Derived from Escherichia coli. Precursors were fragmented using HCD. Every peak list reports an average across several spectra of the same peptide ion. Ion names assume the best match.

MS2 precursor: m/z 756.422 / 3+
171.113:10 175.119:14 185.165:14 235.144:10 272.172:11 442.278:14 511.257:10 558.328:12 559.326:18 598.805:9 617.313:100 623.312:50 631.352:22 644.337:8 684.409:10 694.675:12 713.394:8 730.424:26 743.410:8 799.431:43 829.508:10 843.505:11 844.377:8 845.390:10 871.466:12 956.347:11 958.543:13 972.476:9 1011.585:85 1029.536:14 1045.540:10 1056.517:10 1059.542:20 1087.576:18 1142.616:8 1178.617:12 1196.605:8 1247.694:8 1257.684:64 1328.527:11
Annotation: 871.466 -> y9 | 1029.536 -> y11 | 1142.616 -> y12
Candidates, best first:
#1 KGQPSKPFVGVLSAGINAASPNK	toss-up